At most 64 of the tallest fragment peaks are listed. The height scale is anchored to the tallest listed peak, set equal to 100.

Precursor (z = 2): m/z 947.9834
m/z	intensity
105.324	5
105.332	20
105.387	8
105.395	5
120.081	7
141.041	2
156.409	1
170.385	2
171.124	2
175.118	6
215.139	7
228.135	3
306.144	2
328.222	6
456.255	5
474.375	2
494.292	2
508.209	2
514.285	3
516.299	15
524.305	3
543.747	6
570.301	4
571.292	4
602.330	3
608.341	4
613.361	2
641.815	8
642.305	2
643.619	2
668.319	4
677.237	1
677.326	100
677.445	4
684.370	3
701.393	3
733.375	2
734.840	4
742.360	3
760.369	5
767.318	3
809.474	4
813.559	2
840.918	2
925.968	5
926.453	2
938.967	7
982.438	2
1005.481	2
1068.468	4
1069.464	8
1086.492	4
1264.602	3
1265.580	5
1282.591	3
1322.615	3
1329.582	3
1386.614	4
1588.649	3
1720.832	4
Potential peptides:
* TLIVDAPVPGGDEDGQRR (confident)
Precursor mass error: -1.2 ppm; Matched intensity: 61%; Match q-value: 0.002; Observed mass: 1893.952 Da; Order not shown by the fragments: T1-L2, P7-V8, P9-D12, E13-D14, G15-R17
Annotated peaks: 175.118 is y1, 215.139 is b2, 328.222 is b3, 516.299 is y4, 524.305 is b5-H2O, 543.747 is y10++, 613.361 is b6, 641.815 is y12++, 668.319 is y13-H2O++, 677.326 is y13++, 734.840 is y14++, 742.360 is y6-H2O, 760.369 is y6, 809.474 is b8, 840.918 is y16++, 938.967 is precursor-H2O++, 1068.468 is y10-H2O, 1069.464 is y10-NH3, 1086.492 is y10, 1264.602 is y12-H2O, 1265.580 is y12-NH3, 1720.832 is b17

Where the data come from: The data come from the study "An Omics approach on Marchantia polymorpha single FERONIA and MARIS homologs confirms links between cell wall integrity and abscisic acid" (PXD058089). The sample was prepared from Marchantia polymorpha. The sample: run type: fraction series; material: thallus with rhizoids; pooled conditions: Tak-1, Tak-2, Mpfer-1, Mpmri-1; extract: strong cation exchange fractionation; fraction: SCX fraction 7. The protein sample was treated with trypsin for digestion. For these measurements the instrument was Q Exactive Plus and fragmentation was done by HCD.